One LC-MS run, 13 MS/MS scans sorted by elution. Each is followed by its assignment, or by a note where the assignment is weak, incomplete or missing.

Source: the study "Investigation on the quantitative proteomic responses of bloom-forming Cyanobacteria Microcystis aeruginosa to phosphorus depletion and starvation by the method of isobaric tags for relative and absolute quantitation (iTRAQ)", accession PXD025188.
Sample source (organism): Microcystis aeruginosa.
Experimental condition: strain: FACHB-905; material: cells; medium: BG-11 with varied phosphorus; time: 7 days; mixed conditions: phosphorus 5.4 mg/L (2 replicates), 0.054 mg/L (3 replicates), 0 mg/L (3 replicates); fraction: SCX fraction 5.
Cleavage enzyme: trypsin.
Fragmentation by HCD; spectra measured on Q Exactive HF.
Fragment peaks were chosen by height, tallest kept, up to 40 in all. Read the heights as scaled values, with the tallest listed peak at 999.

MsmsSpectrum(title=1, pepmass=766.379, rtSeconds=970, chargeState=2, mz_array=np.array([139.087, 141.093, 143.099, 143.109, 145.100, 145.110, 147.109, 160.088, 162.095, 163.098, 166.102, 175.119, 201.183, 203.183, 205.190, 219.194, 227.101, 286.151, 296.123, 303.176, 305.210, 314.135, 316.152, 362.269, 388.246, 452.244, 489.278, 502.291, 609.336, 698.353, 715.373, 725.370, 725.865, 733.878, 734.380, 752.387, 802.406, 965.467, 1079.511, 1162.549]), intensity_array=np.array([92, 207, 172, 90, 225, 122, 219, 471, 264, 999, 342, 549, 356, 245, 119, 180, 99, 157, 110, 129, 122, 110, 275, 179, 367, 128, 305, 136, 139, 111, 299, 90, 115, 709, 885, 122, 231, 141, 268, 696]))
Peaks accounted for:
175.12  y1+ +R
303.18  y2+ +Q
489.28  y4+ +SV
715.37  y6+ +PE
802.41  y7+ +S
965.47  y8+ +Y
1079.51  y9+ +N
452.24  b1+ +[+304.2054]-M[+15.9949]
286.15  y2-NH3+
698.35  y6-NH3+
502.29  b2-CH4SO+
752.39  b4-CH4SO+
733.88  parent-CH4SO++
296.12  internal SPE-H2O
314.14  internal SPE
316.15  internal ESV
305.21  intact tag
734.38  parent-CH4SO++ M+1
Best match: [+304.2054]-M[+15.9949]NYSPESVQR picked at isotope +1
Chance of being right: 99%
Share of listed intensity explained: 45%
Bond coverage: 7 of 9
Observed mass: 1530.743 Da (M+1 peak)

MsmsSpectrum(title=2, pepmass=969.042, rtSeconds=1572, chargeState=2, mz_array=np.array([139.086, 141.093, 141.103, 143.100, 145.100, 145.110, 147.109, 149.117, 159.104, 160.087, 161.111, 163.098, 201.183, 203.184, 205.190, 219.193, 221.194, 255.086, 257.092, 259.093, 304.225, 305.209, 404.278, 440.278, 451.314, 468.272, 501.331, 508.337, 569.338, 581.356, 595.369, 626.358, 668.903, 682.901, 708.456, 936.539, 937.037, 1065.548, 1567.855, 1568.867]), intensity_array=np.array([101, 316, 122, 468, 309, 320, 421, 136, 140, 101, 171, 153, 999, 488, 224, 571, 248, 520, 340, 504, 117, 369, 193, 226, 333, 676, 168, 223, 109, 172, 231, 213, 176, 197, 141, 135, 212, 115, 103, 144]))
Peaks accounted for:
451.31  y1+ +K[+304.2054]
508.34  y2+ +G
595.37  y3+ +S
708.46  y4+ +L
468.27  b1+ +[+304.2054]-Y
581.36  b2+ +L
1065.55  b8-CH4SO+
440.28  a1+
936.54  parent-CH4SO++
305.21  intact tag
937.04  parent-CH4SO++ M+1
Best match: [+304.2054]-YLGSM[+15.9949]EGAVLSGK[+304.2054] picked at isotope +1
Chance of being right: 99%
Share of listed intensity explained: 26%
Bond coverage: 6 of 12
Observed mass: 1936.069 Da (M+1 peak)

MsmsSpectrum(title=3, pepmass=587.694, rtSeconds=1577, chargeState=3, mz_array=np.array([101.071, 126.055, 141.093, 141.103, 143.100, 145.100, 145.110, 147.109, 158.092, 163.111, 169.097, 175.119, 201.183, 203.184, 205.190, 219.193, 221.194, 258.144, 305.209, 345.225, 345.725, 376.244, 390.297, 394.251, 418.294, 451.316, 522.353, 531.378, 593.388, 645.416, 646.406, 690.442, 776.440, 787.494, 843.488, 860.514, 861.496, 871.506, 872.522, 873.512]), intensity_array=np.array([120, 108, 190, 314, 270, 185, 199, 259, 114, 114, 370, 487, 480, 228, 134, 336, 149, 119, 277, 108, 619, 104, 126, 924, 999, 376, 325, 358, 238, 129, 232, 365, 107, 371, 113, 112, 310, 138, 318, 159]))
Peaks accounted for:
451.32  y1+ +K[+304.2054]
522.35  y2+ +A
593.39  y3+ +A
690.44  y4+ +P
345.73  y4++
787.49  y5+ +P
394.25  y5++
418.29  b1+ +[+304.2054]-L
531.38  b2+ +I
646.41  b3+ +N[+0.9840]
861.50  b5+ +SQ
843.49  b5-H2O+
390.30  a1+
141.10  internal PA-CO
169.10  internal PA
101.07  imm. Q
305.21  intact tag
Best match: [+304.2054]-LIN[+0.9840]SQLPPAAK[+304.2054]
Chance of being right: 70%
Other candidates: [+304.2054]-LINSQ[+0.9840]LPPAAK[+304.2054] 20%
Observed mass: 1760.060 Da

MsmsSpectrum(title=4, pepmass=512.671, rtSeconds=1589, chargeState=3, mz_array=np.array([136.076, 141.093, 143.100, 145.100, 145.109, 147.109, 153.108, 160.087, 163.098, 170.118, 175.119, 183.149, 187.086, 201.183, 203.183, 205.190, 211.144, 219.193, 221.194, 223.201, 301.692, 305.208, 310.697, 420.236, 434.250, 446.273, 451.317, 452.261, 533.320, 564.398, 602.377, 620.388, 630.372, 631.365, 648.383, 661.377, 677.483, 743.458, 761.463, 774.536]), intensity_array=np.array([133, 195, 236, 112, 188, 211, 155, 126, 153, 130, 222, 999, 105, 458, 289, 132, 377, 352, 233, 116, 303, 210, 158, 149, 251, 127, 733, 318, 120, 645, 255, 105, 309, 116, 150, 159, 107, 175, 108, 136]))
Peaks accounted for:
451.32  y1+ +K[+304.2054]
564.40  y2+ +L
677.48  y3+ +I
774.54  y4+ +P
434.25  b1+ +[+304.2054]-E
648.38  b3+ +TL
761.46  b4+ +I
630.37  b3-H2O+
743.46  b4-H2O+
620.39  a3+
305.21  intact tag
Best match: [+304.2054]-ETLIPILK[+304.2054] picked at isotope +1
Chance of being right: 99%
Share of listed intensity explained: 31%
Bond coverage: 6 of 7
Observed mass: 1534.991 Da (M+1 peak)

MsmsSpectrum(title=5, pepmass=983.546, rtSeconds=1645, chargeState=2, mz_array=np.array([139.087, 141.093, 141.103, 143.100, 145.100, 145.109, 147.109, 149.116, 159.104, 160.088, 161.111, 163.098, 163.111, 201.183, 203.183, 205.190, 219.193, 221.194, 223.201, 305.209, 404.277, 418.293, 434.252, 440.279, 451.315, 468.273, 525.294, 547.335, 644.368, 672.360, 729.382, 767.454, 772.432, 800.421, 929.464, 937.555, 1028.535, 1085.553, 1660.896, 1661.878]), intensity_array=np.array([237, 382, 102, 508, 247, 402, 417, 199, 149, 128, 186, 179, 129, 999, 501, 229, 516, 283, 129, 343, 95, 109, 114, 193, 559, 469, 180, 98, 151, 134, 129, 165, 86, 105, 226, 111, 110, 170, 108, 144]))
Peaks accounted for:
451.32  y1+ +K[+304.2054]
767.45  y4+ +STQ
937.56  y6+ +GI
468.27  b1+ +[+304.2054]-Y
525.29  b2+ +G
672.36  b3+ +F
729.38  b4+ +G
800.42  b5+ +A
929.46  b6+ +E
1028.54  b7+ +V
1085.55  b8+ +G
440.28  a1+
644.37  a3+
305.21  intact tag
Best match: [+304.2054]-YGFGAEVGISTQK[+304.2054] picked at isotope +1
Chance of being right: 99%
Share of listed intensity explained: 31%
Bond coverage: 10 of 12
Observed mass: 1965.077 Da (M+1 peak)

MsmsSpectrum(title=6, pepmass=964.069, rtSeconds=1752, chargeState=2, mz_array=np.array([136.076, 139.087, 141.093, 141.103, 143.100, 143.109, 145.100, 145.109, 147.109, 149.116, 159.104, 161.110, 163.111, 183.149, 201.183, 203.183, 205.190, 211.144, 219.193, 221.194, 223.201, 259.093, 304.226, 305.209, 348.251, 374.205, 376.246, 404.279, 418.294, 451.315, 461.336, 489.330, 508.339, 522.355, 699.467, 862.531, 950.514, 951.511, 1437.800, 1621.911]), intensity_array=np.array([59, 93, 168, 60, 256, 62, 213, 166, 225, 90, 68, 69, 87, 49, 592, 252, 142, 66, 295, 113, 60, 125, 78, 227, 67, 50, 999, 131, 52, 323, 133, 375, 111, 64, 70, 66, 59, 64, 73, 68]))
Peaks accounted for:
451.32  y1+ +K[+304.2054]
522.36  y2+ +A
950.51  y6+
376.25  b1+ +[+304.2054]-A
489.33  b2+ +L
699.47  b4+ +PI
862.53  b5+ +Y
348.25  a1+
461.34  a2+
374.21  internal PIY
136.08  imm. Y
305.21  intact tag
951.51  y6+ M+1
Best match: [+304.2054]-ALPIYIGQDQAK[+304.2054] picked at isotope +2
Chance of being right: 98%
Share of listed intensity explained: 40%
Bond coverage: 7 of 11
Observed mass: 1926.123 Da (M+2 peak)

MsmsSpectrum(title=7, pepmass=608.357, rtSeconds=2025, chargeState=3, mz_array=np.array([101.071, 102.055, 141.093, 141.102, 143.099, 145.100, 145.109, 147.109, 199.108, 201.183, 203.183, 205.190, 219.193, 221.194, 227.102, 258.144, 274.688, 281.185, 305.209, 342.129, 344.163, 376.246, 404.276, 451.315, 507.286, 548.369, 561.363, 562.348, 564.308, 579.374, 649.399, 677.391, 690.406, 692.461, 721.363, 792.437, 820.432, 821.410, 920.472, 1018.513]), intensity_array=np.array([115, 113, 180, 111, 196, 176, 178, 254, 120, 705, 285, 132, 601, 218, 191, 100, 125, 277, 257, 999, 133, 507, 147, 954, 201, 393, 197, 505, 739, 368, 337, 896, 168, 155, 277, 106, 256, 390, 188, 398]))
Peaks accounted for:
451.32  y1+ +K[+304.2054]
548.37  y2+ +P
274.69  y2++
404.28  b1+ +[+304.2054]-V
821.41  b6+
920.47  b7+ +V
305.21  intact tag
Best match: [+304.2054]-VGGMGDVIGALPK[+304.2054] picked at isotope +1
Chance of being right: 55%
Observed mass: 1822.049 Da (M+1 peak)

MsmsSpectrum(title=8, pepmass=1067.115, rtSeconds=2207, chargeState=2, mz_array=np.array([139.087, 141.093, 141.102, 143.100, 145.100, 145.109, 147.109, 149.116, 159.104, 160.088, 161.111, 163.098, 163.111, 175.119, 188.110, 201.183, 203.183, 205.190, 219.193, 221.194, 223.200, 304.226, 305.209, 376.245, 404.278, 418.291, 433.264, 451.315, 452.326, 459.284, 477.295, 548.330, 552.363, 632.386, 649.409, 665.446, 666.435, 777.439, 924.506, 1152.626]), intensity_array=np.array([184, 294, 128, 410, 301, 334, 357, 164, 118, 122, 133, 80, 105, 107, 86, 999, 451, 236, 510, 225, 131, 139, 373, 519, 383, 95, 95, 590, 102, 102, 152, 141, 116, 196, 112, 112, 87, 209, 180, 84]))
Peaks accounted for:
451.32  y1+ +K[+304.2054]
552.36  y2+ +T
665.45  y3+ +L
376.25  b1+ +[+304.2054]-A
477.30  b2+ +T
548.33  b3+ +A
777.44  b5+ +TQ
924.51  b6+ +F
459.28  b2-H2O+
305.21  intact tag
Best match: [+304.2054]-ATATQFLNISDLTK[+304.2054] picked at isotope +2
Chance of being right: 90%
Other candidates: [+304.2054]-ATATQFLN[+0.9840]ISDLTK[+304.2054] picked at isotope +1 5%
Share of listed intensity explained: 27%
Bond coverage: 8 of 13
Observed mass: 2132.215 Da (M+2 peak)

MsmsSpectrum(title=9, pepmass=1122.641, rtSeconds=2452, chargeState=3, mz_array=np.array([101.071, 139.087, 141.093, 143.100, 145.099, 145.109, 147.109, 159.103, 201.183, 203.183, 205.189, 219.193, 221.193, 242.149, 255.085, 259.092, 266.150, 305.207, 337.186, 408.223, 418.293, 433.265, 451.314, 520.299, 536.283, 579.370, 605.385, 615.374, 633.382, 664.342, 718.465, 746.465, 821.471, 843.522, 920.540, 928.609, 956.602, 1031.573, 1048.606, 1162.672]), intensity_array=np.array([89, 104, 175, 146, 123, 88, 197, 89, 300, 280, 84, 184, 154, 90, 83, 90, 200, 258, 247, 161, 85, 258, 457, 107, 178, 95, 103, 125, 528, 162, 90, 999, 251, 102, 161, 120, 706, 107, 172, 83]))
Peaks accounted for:
451.31  y1+ +K[+304.2054]
579.37  y2+ +Q
821.47  y4+ +NQ
920.54  y5+ +V
1048.61  y6+ +Q
433.27  b1+ +[+304.2054]-Q
520.30  b2+ +S
633.38  b3+ +L
746.47  b4+ +I
843.52  b5+ +P
956.60  b6+ +L
1031.57  y6-NH3+
615.37  b3-H2O+
605.39  a3+
928.61  a6+
242.15  internal QI
266.15  internal PPA
337.19  internal PPAA
408.22  internal PPAAA
101.07  imm. Q
305.21  intact tag
Best match: [+304.2054]-QSLIPLPPAAAQQIDNIQIQVNQQK[+304.2054] picked at isotope +2
Chance of being right: 55%
Other candidates: [+304.2054]-QSLIPLPPAAAQQIDN[+0.9840]IQIQVNQQK[+304.2054] picked at isotope +1 15%; [+304.2054]-QSLIPLPPAAAQQ[+0.9840]IDNIQIQVNQQK[+304.2054] picked at isotope +1 5%; [+304.2054]-QSLIPLPPAAAQ[+0.9840]QIDNIQIQVNQQK[+304.2054] picked at isotope +1 5%
Observed mass: 3364.901 Da (M+2 peak)

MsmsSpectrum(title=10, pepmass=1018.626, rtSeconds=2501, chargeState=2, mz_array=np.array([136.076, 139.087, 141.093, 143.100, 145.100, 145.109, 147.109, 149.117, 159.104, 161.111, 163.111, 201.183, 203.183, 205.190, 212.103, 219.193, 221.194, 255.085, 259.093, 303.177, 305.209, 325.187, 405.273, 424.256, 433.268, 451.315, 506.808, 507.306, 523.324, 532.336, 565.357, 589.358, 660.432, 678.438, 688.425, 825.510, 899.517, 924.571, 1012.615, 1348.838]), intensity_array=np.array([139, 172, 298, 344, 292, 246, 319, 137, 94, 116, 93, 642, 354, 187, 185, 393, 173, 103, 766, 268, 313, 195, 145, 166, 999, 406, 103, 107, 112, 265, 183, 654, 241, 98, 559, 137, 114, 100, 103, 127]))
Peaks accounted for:
451.32  y1+ +K[+304.2054]
565.36  y2+ +N
678.44  y3+ +L
825.51  y4+ +F
924.57  y5+ +V
433.27  b1+ +[+304.2054]-Q
532.34  b2+ +V
589.36  b3+ +G
688.43  b4+ +V
899.52  b6+ +PN
1012.62  b7+ +L
660.43  y3-H2O+
405.27  a1+
325.19  internal PNL
424.26  internal VPNL
523.32  internal PNLVV
305.21  intact tag
Best match: [+304.2054]-QVGVPNLVVFLNK[+304.2054] picked at isotope +1
Chance of being right: 99%
Share of listed intensity explained: 46%
Bond coverage: 11 of 12
Observed mass: 2035.237 Da (M+1 peak)

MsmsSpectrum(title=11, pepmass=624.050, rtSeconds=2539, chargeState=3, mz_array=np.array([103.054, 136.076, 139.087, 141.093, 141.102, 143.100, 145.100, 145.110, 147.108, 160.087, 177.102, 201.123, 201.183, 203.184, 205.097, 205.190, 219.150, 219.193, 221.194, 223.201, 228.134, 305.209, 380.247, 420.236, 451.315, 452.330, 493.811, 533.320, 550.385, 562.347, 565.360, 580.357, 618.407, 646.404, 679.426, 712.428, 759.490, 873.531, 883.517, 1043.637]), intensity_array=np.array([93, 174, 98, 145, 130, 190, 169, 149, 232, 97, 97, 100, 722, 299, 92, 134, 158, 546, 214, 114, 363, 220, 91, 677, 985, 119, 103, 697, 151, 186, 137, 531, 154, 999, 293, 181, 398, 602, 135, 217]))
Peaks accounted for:
451.32  y1+ +K[+304.2054]
580.36  y2+ +E
679.43  y3+ +V
883.52  y5+ +GF
420.24  b1+ +[+304.2054]-D
533.32  b2+ +L
646.40  b3+ +L
759.49  b4+ +L
873.53  b5+ +N
1043.64  b7+ +LG
562.35  y2-H2O+
618.41  a3+
177.10  internal GF-CO
205.10  internal GF
228.13  internal LN
305.21  intact tag
Best match: [+304.2054]-DLLLNLGFVEK[+304.2054] picked at isotope +1
Chance of being right: 99%
Share of listed intensity explained: 59%
Bond coverage: 10 of 10
Observed mass: 1869.128 Da (M+1 peak)

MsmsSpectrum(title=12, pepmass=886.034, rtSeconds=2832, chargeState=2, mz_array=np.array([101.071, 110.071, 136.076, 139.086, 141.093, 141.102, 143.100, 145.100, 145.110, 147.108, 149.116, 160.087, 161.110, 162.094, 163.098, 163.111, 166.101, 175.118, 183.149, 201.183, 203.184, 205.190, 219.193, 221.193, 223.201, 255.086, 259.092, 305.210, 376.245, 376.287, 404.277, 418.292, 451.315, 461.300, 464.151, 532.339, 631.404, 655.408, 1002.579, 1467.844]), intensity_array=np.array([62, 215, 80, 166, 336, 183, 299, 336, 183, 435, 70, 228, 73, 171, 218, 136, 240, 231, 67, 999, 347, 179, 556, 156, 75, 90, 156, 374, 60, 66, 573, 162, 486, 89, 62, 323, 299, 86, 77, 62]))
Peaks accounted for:
451.32  y1+ +K[+304.2054]
655.41  y3+ +GF
404.28  b1+ +[+304.2054]-V
461.30  b2+ +G
532.34  b3+ +A
631.40  b4+ +V
1002.58  b7+ +IEE
376.29  a1+
305.21  intact tag
Best match: [+304.2054]-VGAVIEELGFK[+304.2054] picked at isotope +1
Chance of being right: 99%
Share of listed intensity explained: 26%
Bond coverage: 7 of 10
Observed mass: 1770.053 Da (M+1 peak)

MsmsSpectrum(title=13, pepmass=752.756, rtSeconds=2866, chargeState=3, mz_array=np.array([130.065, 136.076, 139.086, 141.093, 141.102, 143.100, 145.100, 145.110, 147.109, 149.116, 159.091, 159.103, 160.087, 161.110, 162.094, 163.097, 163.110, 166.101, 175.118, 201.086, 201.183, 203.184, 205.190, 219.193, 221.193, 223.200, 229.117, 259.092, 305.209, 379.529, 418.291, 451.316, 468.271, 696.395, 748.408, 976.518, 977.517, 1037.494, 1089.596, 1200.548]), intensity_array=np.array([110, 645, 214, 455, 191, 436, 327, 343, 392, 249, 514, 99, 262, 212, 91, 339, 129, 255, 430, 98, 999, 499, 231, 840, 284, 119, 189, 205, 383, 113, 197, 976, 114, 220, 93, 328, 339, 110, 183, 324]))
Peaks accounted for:
451.32  y1+ +K[+304.2054]
696.40  y3+ +MN
748.41  b4+
976.52  b6+ +LD
1089.60  b7+ +L
305.21  intact tag
977.52  b6+ M+1
Best match: [+304.2054]-EQSVLDLVAEGLMNK[+304.2054] picked at isotope +2
Chance of being right: 65%
Observed mass: 2255.246 Da (M+2 peak)